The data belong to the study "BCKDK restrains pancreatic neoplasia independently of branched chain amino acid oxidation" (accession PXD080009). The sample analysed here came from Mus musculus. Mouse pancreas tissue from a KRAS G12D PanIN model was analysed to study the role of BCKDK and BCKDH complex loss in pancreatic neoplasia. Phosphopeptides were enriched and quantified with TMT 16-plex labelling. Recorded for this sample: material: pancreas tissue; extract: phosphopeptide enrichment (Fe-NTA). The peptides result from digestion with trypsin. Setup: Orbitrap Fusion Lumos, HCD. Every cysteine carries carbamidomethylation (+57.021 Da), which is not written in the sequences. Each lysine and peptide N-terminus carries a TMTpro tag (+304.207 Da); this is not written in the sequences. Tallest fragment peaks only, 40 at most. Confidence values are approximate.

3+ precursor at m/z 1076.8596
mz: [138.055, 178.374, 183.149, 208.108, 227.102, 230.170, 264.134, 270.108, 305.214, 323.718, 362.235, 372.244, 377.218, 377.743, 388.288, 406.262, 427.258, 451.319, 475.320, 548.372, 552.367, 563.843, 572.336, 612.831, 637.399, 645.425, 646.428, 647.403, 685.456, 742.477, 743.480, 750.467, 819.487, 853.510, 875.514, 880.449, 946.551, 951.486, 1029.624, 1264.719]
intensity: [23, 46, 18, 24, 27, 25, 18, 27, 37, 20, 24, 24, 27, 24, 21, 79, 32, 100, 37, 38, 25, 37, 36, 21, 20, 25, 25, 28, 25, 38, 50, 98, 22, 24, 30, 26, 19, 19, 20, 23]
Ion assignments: 451.319 y1, 552.367 y2, 750.467 y4, 612.831 y8²⁺, 406.262 b1, 880.449 b5, 951.486 b6, 819.487 y5-H3PO4, 1029.624 y7-H3PO4, 563.843 y8-H3PO4²⁺, 572.336 b3-H3PO4, 853.510 b6-H3PO4, 475.320 a2, 305.214 tag ion
Best hit: TPS[Phospho]PLALEDTVELSS[Phospho]PPLS[Phospho]PTTK, 50% or TPS[Phospho]PLALEDTVELS[Phospho]SPPLS[Phospho]PTTK, 25% or TPS[Phospho]PLALEDT[Phospho]VELSSPPLS[Phospho]PTTK, 15%
Protein match: Lymphocyte-specific protein 1 (Lsp1, P19973); Taxon: Mus musculus